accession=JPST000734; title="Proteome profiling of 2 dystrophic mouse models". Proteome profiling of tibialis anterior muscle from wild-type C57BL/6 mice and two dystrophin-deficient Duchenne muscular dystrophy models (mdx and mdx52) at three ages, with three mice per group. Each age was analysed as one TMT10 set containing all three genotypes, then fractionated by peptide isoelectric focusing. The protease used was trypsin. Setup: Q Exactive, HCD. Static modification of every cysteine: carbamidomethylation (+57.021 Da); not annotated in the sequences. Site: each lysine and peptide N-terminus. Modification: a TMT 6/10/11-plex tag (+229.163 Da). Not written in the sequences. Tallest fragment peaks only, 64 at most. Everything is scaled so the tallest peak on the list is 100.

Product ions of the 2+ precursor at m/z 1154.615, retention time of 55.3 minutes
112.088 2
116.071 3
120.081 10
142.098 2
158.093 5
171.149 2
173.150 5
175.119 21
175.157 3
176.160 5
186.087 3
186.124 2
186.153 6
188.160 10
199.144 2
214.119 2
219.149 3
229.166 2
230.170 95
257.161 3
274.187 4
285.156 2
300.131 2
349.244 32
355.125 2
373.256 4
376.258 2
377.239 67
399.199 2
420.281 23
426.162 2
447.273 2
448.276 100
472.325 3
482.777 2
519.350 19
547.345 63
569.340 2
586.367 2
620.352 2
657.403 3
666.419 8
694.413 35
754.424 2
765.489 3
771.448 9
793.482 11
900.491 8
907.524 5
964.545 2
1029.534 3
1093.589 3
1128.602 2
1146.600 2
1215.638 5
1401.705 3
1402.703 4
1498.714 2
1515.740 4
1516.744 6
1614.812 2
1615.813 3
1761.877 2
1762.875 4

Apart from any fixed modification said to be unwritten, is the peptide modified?
No modification to report.

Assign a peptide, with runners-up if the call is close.
FAVFVNGESVEENANVVVR (confidence 99%)

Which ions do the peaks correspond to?
ion	m/z
imm(R-NH3)	112.09
imm(F)	120.08
y(1)-NH3	158.09
internal VV-CO	171.15
y(1)	175.12
internal NA	186.09
internal VN-CO	186.12
internal VV	199.14
internal VN	214.12
intact tag	230.17
y(2)-NH3	257.16
y(2)	274.19
internal ANV	285.16
internal NAN	300.13
a(1)	349.24
y(3)	373.26
b(1)	377.24
internal NANV	399.20
a(2)	420.28
b(2)	448.28
y(4)	472.33
a(3)	519.35
b(3)	547.35
y(5)-NH3	569.34
y(5)	586.37
y(6)	657.40
a(4)	666.42
b(4)	694.41
y(7)-NH3	754.42
a(5)	765.49
y(7)	771.45
b(5)	793.48
y(8)	900.49
b(6)	907.52
b(7)	964.55
y(9)	1029.53
b(8)	1093.59
y(10)	1128.60
y(11)	1215.64
y(13)	1401.71
y(13) iso1	1402.70
y(14)-NH3	1498.71
y(14)	1515.74
y(14) iso1	1516.74
y(15)	1614.81
y(15) iso1	1615.81
y(16)	1761.88
y(16) iso1	1762.88

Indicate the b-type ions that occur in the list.
b1, b2, b3, b4, b5, b6, b7 and b8.

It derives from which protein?
Ryanodine receptor 1 (Ryr1, E9PZQ0), residues 2338 to 2356.

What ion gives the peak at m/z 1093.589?
The peak at m/z 1093.589 comes from b(8), that is, the first 8 residues (FAVFVNGE), charge 1+.

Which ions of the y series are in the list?
y1, y2, y3, y4, y5, y6, y7, y8, y9, y10, y11, y13, y14, y15 and y16.